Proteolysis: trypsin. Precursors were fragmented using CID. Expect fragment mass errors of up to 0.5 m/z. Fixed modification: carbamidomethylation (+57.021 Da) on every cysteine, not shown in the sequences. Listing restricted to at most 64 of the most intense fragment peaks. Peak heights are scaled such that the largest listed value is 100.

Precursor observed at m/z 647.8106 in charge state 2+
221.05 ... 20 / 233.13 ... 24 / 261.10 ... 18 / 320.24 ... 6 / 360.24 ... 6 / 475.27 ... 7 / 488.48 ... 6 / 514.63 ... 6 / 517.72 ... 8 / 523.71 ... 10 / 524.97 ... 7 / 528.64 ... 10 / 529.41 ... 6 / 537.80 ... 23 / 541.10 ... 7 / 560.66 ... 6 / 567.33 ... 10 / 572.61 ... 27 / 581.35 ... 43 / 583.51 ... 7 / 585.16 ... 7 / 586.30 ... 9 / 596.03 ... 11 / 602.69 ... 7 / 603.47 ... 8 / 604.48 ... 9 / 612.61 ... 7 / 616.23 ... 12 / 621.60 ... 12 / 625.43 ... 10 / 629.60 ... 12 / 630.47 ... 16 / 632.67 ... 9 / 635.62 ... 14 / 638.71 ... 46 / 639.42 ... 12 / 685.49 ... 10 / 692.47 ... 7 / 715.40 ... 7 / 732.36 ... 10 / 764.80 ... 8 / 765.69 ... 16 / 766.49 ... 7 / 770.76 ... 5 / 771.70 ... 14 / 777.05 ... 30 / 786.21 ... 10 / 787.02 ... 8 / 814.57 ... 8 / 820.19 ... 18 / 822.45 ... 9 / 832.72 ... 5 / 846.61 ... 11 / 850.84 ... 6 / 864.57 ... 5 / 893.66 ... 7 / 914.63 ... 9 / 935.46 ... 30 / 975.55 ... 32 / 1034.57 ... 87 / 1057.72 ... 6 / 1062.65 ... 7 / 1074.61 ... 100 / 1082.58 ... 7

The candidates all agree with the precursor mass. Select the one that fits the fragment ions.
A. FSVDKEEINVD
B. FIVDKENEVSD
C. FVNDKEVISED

B

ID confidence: 0.99
Ions assigned: 221.05 y2, 233.13 a2, 261.10 b2, 320.24 y3, 360.24 b3, 475.27 b4, 537.80 b9++, 581.35 b10++, 586.30 b5-NH3, 603.47 b5, 638.71 precursor-H2O++, 692.47 y6, 715.40 b6-NH3, 732.36 b6, 820.19 y7, 846.61 b7, 935.46 y8, 975.55 b8, 1034.57 y9, 1057.72 b9-NH3, 1074.61 b9